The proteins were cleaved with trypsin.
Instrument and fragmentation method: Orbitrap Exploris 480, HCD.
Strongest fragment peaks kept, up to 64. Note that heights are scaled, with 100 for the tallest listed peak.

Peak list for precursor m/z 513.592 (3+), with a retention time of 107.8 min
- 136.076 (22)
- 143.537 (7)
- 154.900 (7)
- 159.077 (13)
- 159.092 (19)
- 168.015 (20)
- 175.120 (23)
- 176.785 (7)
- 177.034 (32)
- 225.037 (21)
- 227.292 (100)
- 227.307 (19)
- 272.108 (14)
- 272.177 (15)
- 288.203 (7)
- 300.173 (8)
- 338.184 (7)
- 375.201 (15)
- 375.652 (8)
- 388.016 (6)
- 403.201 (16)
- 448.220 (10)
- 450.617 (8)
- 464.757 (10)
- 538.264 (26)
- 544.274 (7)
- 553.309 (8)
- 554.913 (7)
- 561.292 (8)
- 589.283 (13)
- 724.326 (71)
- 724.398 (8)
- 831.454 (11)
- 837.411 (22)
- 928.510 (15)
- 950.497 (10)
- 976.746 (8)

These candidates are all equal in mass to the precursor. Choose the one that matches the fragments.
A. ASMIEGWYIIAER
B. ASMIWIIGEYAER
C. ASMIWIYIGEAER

B. Per candidate, the matched b and y ions number 5 for A, 9 for B and 7 for C.

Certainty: 99%
Peak assignments:
mz,ion
724.326,y6
538.264,y4
175.120,y1
136.076,immonium Y
837.411,y7
159.092,immonium W
403.201,b4
272.177,int. IW-CO
375.201,y3
272.108,b3-H2O
589.283,b5
159.077,b2
950.497,y8
300.173,int. IW